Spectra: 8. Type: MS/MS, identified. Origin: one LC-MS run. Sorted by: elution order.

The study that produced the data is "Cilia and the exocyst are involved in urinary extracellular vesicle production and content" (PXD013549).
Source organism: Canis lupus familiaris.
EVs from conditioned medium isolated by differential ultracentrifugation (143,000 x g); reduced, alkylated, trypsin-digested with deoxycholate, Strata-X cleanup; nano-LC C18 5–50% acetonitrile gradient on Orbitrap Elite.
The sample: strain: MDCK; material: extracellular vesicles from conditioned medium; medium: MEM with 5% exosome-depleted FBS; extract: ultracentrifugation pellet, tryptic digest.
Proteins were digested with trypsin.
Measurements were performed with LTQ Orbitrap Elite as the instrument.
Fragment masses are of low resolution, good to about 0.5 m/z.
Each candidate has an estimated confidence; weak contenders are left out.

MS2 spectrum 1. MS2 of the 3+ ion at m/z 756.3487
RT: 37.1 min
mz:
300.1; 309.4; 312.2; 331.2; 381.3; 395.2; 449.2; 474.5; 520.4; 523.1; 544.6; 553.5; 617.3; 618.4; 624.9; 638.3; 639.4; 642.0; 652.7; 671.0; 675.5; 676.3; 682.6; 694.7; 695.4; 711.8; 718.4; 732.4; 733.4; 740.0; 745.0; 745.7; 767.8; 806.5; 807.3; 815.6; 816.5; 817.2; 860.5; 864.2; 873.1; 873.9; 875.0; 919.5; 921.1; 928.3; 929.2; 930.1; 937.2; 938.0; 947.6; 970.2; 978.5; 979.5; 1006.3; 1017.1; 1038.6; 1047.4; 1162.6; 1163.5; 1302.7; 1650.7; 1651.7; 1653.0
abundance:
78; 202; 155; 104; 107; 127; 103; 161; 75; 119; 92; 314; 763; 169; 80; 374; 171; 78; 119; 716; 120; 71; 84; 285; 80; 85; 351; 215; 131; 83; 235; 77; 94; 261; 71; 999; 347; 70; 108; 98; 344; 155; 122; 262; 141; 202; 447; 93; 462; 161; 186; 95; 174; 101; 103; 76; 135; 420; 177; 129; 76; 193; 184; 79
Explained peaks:
- y2 +HR, 312.2
- y3 +H, 449.2
- y4 +A, 520.4
- y5 +P, 617.3
- y5^2+, 309.4
- y6 +D, 732.4
- y7 +Q, 860.5
- y8 +S, 947.6
- y8^2+, 474.5
- y10^2+ +SA, 553.5
- y15^2+, 815.6
- y16^2+ +D, 873.1
- y17^2+ +Q, 937.2
- y18^3+ +H, 671.0
- y19^3+ +A, 694.7
- b4, 395.2
- b5 +Q, 523.1
- b6 +D, 638.3
- b8 +PA, 806.5
- b9 +L, 919.5
- b11 +QD, 1162.6
- b16, 1650.7
- b19^2+ +PAH, 978.5
- b13-H2O, 1302.7
- b14-H2O^2+, 695.4
- b16-H2O^2+, 817.2
- y20^3+ or b7-NH3, 718.4
- b20^2+ or b10, 1047.4
- y5 13C, 618.4
- b6 13C, 639.4
- y6 13C, 733.4
- b11 13C, 1163.5
- b16 13C, 1651.7
Rank 1: DAAHQDPALQDSASQDPAHHR (99%)
Cleavages seen: 15 of 20

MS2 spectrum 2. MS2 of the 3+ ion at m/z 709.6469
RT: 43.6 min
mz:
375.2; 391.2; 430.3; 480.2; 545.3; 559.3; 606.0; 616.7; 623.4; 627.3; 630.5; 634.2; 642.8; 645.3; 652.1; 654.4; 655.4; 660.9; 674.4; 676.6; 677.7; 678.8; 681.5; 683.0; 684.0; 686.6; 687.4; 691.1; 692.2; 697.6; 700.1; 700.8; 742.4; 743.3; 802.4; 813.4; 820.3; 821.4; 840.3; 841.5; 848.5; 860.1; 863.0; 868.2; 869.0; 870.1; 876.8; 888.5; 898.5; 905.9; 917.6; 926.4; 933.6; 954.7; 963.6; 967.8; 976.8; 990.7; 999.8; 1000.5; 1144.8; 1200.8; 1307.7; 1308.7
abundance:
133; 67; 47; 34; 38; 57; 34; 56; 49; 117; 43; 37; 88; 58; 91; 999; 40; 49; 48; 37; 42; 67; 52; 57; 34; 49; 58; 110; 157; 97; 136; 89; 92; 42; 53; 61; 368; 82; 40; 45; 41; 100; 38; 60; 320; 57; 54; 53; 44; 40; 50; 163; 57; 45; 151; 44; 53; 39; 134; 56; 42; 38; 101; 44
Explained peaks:
- y3 +LSR, 375.2
- y5 +HD, 627.3
- y10^2+, 606.0
- y11 +P, 1307.7
- y11^2+, 654.4
- y14^2+ +PC(cam)D, 840.3
- y15^2+ +G, 869.0
- y16^2+ +D, 926.4
- y17^2+ +F, 999.8
- b3 +KFD, 391.2
- b5 +GP, 545.3
- b7 +C(cam)D, 820.3
- b15^2+, 876.8
- b16^2+ +L, 933.6
- y15-H2O^2+, 860.1
- b4-H2O, 430.3
- b6-H2O, 687.4
- b7-H2O, 802.4
- b7 13C, 821.4
- y11 13C, 1308.7
Rank 1: KFDGPC(cam)DPC(cam)QGTHHDLSR (99%)
Cleavages seen: 10 of 17

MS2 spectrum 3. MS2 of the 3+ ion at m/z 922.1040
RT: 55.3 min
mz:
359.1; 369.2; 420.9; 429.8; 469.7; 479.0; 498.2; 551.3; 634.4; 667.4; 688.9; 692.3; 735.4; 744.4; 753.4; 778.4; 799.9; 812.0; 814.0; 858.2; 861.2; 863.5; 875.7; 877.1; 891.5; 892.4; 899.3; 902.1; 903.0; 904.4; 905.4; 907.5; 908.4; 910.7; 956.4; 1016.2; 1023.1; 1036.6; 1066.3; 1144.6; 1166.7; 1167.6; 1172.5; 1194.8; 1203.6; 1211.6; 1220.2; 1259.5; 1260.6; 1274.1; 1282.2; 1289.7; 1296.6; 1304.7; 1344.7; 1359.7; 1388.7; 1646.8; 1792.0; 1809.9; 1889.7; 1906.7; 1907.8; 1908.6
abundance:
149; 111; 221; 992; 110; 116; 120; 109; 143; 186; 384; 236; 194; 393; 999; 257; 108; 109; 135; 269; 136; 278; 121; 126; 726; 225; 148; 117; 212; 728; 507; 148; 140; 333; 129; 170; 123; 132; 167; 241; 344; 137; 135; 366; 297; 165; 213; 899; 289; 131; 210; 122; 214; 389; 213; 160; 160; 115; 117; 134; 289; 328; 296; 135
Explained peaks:
- y3 +PSR, 359.1
- y7^2+, 429.8
- y9^2+ +QD, 551.3
- y11 +TS, 1289.7
- y12^2+ +S, 688.9
- y13^2+ +E, 753.4
- y20^2+, 1066.3
- y22^2+ +SN, 1166.7
- y24^2+ +FE, 1304.7
- b5, 634.4
- b7 +SG, 778.4
- b8 +L, 891.5
- b11 +PGV, 1144.6
- b12 +D, 1259.5
- b13 +E, 1388.7
- b18, 1906.7
- b22^2+, 1203.6
- y4-NH3, 498.2
- y8-NH3, 956.4
- y13-H2O^2+, 744.4
- a8, 863.5
- y7 or b24-H2O^3+, 858.2
- b8 13C, 892.4
- b12 13C, 1260.6
- b18 13C, 1907.8
Rank 1: RFESNSGLPGVDESTSQDQSQRPSR (99%)
Cleavages seen: 12 of 24

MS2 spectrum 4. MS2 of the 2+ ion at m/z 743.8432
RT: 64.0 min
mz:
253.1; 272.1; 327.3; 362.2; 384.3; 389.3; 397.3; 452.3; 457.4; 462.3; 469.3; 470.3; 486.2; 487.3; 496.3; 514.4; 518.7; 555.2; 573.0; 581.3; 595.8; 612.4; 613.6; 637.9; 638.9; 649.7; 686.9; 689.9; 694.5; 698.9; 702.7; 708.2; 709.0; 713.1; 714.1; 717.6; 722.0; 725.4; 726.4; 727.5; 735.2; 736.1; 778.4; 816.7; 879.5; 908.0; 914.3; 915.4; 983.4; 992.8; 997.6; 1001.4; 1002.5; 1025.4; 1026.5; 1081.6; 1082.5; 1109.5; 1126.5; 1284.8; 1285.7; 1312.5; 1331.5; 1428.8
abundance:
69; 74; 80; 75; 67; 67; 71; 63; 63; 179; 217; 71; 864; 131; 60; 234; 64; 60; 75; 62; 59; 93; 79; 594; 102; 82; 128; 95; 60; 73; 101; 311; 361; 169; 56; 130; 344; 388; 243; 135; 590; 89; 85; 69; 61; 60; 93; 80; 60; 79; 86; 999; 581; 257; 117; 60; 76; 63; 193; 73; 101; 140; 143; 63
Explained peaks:
- y3 +TWR, 462.3
- y6 +YC(cam)E, 914.3
- y7 +S, 1001.4
- b4, 486.2
- b8, 1025.4
- b9 +T, 1126.5
- b10 +W, 1312.5
- y7-H2O, 983.4
- b2-NH3, 253.1
- b4-NH3, 469.3
- b5-H2O, 555.2
- b7-NH3, 879.5
- b9-NH3, 1109.5
- precursor-H2O^2+, 735.2
- b4-NH3 13C, 470.3
- b4 13C, 487.3
- y7 13C, 1002.5
- b8 13C, 1026.5
Rank 1: RLTDSYC(cam)ETWR (99%)
Cleavages seen: 5 of 10

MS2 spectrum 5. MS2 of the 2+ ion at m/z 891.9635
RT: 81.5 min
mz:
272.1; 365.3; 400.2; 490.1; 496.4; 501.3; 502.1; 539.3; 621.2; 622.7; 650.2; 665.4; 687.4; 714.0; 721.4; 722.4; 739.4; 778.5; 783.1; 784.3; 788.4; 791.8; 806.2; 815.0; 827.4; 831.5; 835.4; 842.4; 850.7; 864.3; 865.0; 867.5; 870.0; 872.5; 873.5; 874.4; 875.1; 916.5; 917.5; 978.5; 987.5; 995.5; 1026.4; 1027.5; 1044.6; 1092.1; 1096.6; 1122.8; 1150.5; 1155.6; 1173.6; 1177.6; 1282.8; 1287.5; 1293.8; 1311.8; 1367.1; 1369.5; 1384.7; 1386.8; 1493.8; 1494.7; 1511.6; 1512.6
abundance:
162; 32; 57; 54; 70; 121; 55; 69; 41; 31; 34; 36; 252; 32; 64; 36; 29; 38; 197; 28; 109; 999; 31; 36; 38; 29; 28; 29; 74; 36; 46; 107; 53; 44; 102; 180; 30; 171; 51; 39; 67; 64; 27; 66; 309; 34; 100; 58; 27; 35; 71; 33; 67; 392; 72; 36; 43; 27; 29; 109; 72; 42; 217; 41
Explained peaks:
- y2 +PR, 272.1
- y3 +Q, 400.2
- y4 +T, 501.3
- y5 +W, 687.4
- y6 +T, 788.4
- y7 +Q, 916.5
- y8 +A, 987.5
- y9 +G, 1044.6
- y10 +E, 1173.6
- y11 +N, 1287.5
- y12 +V, 1386.8
- y14^2+ +PV, 791.8
- y15^2+ +S, 835.4
- b5, 496.4
- b7 +NE, 739.4
- b9 +GA, 867.5
- b10 +Q, 995.5
- b11 +T, 1096.6
- b12 +W, 1282.8
- b14 +TQ, 1511.6
- y9-NH3, 1027.5
- y10-H2O, 1155.6
- y14-H2O^2+, 783.1
- b7-H2O, 721.4
- b8-H2O, 778.5
- b10-NH3, 978.5
- b14-H2O, 1493.8
- y7 13C, 917.5
- b14 13C, 1512.6
Rank 1: LSPVVNEGAQTWTQPR (99%)
Cleavages seen: 13 of 15

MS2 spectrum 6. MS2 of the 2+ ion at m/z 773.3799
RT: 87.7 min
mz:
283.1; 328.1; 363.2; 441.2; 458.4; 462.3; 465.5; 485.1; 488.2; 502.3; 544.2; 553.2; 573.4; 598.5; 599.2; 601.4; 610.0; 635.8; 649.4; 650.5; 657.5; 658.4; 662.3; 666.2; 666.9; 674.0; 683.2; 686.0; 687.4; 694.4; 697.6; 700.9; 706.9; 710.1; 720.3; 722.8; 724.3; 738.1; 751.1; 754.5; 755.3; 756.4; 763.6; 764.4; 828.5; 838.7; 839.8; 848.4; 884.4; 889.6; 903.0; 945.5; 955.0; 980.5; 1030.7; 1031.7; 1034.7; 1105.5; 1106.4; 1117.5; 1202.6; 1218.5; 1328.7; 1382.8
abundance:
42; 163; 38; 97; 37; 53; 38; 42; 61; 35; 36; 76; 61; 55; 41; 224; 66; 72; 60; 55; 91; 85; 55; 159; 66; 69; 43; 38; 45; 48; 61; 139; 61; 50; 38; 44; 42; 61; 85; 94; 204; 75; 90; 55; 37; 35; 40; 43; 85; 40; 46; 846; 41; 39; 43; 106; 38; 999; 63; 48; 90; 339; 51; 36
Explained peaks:
- y4, 462.3
- y6 +SL, 662.3
- y8 +DA, 848.4
- y9 +P, 945.5
- y10 +C(cam), 1105.5
- y11 +I, 1218.5
- y11^2+, 610.0
- y12^2+ +I, 666.2
- b3 +DVI, 328.1
- b4 +I, 441.2
- b5 +C(cam), 601.4
- b8 +PDA, 884.4
- b12, 1328.7
- y12-H2O^2+, 657.5
- a5, 573.4
- y10 13C, 1106.4
Rank 1: DVIIC(cam)PDASLEDAK (99%)
Cleavages seen: 8 of 13

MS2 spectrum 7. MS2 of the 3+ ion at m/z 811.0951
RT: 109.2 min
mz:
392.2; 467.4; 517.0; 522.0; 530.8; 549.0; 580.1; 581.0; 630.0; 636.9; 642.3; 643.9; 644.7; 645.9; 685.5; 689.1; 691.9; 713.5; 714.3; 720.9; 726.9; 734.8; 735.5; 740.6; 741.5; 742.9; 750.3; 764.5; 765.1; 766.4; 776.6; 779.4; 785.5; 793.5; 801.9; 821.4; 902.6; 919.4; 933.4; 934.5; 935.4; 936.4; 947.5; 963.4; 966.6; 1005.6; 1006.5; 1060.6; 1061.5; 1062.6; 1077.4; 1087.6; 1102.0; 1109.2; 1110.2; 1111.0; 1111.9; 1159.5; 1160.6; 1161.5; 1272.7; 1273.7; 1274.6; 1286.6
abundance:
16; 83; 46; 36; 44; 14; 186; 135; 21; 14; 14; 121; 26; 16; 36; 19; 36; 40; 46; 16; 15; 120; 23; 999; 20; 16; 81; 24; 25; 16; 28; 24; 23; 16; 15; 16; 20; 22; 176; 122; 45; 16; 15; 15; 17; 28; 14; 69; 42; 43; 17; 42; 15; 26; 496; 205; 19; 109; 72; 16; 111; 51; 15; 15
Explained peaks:
- y8, 933.4
- y8^2+, 467.4
- y10 +PE, 1159.5
- y13^2+ +GPL, 714.3
- y14^2+ +T, 764.5
- y20^2+, 1110.2
- y20^3+, 740.6
- b9, 1005.6
- b14^2+, 750.3
- b11^2+ or y10^2+, 580.1
- y11 or b12, 1272.7
- y8 13C, 934.5
- b9 13C, 1006.5
- y10 13C, 1160.6
Rank 1: VIPSQEHLTGPLPEPFTNGEIR (90%)
Cleavages seen: 5 of 21

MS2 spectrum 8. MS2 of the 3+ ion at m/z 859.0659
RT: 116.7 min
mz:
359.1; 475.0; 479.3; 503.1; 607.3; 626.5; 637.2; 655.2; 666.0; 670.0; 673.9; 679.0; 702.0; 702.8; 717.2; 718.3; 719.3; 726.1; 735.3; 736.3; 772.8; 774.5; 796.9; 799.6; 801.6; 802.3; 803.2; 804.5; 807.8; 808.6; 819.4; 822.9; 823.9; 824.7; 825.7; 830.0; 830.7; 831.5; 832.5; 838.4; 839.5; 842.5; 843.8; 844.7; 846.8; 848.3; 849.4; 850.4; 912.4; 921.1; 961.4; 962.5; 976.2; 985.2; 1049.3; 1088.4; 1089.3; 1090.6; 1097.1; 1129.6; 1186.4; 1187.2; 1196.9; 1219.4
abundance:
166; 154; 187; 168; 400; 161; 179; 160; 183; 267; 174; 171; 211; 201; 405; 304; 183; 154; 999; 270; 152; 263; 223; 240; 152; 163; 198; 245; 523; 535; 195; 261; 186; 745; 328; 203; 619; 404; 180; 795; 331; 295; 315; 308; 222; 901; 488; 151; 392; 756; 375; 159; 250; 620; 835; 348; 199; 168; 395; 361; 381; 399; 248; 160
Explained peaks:
- y4, 479.3
- y5 +Q, 607.3
- y6 +Q, 735.3
- y7 +L, 848.3
- y8 +I, 961.4
- y9 +E, 1090.6
- y10 +E, 1219.4
- y14^2+, 804.5
- b13^2+, 679.0
- b15^2+ +EE, 807.8
- b17^2+ +IL, 921.1
- b18^2+ +Q, 985.2
- b19^2+ +Q, 1049.3
- b21^2+ +C(cam)D, 1186.4
- y6 13C, 736.3
- y7 13C, 849.4
- y8 13C, 962.5
Rank 1: NASNPLAHYDTTAEEILQQC(cam)DGK (90%)
Cleavages seen: 9 of 22